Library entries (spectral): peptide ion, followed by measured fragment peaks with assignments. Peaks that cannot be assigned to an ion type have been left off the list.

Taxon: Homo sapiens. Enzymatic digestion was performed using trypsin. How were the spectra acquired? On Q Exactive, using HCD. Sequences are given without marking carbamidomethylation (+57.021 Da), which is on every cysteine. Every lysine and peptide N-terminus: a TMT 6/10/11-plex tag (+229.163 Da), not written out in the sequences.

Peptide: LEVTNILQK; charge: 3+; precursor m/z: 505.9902
101.0709   2 [immonium Q]
102.0554   14 [immonium E]
230.1710   57 [whole tag]
343.2551   3 [b1]
358.2634   2 [y1-H2O]
376.2773   68 [y1]
444.3027   10 [a2]
472.2982   22 [b2]
486.3215   14 [y2-H2O]
487.3092   37 [y2-NH3]
504.3354   100 [y2]
617.4188   38 [y3]
730.4995   14 [y4]
786.4564   30 [b5]
ID confidence: 0.99